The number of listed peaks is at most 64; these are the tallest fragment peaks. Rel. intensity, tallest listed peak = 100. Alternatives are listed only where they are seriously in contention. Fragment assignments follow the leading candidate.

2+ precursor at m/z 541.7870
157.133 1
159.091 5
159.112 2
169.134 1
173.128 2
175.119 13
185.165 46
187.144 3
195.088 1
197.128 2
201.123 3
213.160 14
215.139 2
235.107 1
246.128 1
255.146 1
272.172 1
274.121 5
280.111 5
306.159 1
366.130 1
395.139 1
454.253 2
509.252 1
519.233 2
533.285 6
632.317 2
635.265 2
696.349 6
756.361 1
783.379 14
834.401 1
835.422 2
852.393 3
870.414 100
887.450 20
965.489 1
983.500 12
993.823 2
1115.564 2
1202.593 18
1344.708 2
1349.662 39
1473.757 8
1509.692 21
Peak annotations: LS-28 internal at 173.128 | y1 at 175.119 | a2 at 185.165 | LS internal at 201.123 | b2 at 213.160 | y2 at 306.159 | y4 at 533.285 | y5 at 696.349 | y6 at 783.379 | y7 at 870.414 | y8-18 at 965.489 | y8 at 983.500
Leading candidate: VLSSYNLMR
Chance of being right: 0.99
Error: +0.4 ppm; Explained intensity: 57%; Backbone bonds with an ion: 7 of 8; Protein's organism: Caenorhabditis elegans; Residues whose order the peaks leave open: N6-L7

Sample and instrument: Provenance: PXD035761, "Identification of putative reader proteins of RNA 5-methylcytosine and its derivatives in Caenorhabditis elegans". The biological source of the sample is Caenorhabditis elegans. Sample details: material: whole worm lysate, RNA bait pulldown; time: gravid adult; medium: NGM plates with E. coli HB101. Protease for the digest: trypsin. MS used: Q Exactive. Processing: isotope clusters collapsed and converted to charge 1; other peaks left as measured.